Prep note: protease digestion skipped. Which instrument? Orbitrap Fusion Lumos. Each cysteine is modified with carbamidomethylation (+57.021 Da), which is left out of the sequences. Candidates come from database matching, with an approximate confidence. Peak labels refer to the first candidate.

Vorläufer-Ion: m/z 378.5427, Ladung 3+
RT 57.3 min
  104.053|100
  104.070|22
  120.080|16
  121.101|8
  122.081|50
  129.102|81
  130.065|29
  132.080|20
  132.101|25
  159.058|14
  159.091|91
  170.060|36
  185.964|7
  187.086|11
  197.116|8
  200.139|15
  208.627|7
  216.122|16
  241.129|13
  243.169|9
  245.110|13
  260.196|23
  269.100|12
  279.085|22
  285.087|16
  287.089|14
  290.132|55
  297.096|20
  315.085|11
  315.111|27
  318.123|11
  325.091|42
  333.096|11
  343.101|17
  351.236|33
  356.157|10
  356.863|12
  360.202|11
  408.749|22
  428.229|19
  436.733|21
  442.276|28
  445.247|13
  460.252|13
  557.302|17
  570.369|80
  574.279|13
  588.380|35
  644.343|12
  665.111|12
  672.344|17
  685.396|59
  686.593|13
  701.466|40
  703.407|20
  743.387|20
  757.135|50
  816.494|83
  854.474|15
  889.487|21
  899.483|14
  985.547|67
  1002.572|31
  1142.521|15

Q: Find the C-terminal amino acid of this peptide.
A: That is leucine or isoleucine (L/I).

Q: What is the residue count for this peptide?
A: Peptide length = 9 residues.

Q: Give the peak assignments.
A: y1 +L 132.101 | y2 +K 260.196 | y6 701.466 | y6++ 351.236 | y7 +D 816.494 | y7++ 408.749 | y8 +W 1002.572 | b2 +MW 318.123 | y2-NH3 243.169 | y8-NH3 985.547 | a2 290.132 | int(TRIA) 442.276 | imm(M) 104.053 | imm(W) 159.091

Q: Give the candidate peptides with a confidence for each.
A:
* MWDTRIAKL | 99%

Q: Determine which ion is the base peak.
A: For m/z 104.053, the assignment is imm(M): the immonium ion of methionine.

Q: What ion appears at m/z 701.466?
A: The peak at m/z 701.466 comes from y6, that is, the last 6 residues (TRIAKL), charge 1+.